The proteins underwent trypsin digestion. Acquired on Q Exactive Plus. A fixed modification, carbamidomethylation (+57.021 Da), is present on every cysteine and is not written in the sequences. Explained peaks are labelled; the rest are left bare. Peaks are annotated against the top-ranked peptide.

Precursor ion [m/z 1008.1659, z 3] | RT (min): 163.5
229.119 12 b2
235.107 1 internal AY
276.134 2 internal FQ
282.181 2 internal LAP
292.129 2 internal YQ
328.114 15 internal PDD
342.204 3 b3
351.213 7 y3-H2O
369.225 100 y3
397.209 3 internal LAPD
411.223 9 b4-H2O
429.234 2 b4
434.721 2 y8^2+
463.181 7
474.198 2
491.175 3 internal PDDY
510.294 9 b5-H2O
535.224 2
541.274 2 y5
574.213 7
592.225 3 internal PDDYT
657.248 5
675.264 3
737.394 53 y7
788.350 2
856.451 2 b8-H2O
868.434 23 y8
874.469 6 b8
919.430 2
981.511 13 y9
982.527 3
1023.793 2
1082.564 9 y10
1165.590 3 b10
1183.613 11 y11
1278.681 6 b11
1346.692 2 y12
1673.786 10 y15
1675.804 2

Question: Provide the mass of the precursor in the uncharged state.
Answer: M = (m/z − 1.00728) × 3 = 3021.476 Da.

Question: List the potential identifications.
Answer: DLLSVFQAYQLAPDDYTTLMPVGDPPR, probability 99%

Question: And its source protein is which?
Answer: Epithelial splicing regulatory protein 2 (Esrp2, Q8K0G8), residues 679 to 705.

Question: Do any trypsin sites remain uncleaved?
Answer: Count: 0.

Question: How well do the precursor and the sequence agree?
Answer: Using the theoretical m/z of 1008.1671, one obtains an error of -1.2 ppm.